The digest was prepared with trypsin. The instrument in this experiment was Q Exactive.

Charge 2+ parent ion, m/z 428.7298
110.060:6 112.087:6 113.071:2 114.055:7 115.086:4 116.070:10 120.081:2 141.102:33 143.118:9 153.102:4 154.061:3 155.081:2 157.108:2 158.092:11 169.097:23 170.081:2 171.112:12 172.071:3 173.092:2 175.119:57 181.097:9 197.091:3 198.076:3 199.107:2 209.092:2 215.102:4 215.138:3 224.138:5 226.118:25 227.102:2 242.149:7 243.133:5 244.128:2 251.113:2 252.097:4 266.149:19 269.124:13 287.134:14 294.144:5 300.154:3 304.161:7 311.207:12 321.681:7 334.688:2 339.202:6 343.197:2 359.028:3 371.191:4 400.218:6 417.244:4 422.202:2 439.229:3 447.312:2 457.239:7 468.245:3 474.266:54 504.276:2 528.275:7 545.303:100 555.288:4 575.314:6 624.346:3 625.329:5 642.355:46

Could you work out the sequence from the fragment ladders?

A precursor at m/z 428.7298 with charge 2+ means a neutral mass of 855.445 Da.

The y ions, taken from the C-terminus, build up from water plus a proton (19.018):
y1 175.119: +156.101 = R
y2 304.161: +129.042 = E
y3 417.244: +113.083 = L/I
y4 474.266: +57.022 = G
y5 545.303: +71.037 = A
y6 642.355: +97.052 = P
From the final y ion to the whole peptide (MH+): 214.10 = a gap (could be D + V, in either order)

b-ion ladder, read starting at the N-terminus, from a single proton (1.007):
b1 114.055: +113.048 = A with the terminal +42.01
b2 215.102: +101.047 = T

Sequence matched: (ac)-ATPAGLER (theoretical mass 855.445 Da). The ladders do not distinguish L from I.

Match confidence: confident
Explained peaks:
y5	545.30
y1	175.12
y4	474.27
y6	642.36
internal-PA-CO	141.10
internal-PAG	226.12
internal-PA	169.10
y2-NH3	287.13
internal-GL	171.11
y1-NH3	158.09
internal-GL-CO	143.12
internal-TP-H2O	181.10
b1	114.06
y5-NH3	528.28
y6^2	321.68
internal-AGL	242.15
y4-NH3	457.24
y2	304.16
internal-PAGL	339.20
immonium R-NH3	112.09
y3-NH3	400.22
b3-H2O	294.14
internal-LE	243.13
y6-NH3	625.33
y3	417.24
internal-AGLE	371.19
b2	215.10
b2-H2O	197.09
y6-H2O	624.35
internal-GLE	300.15
internal-PAGLE	468.25
internal-LE-CO	215.14
b5-H2O	422.20
internal-TP	199.11
y1-H2O	157.11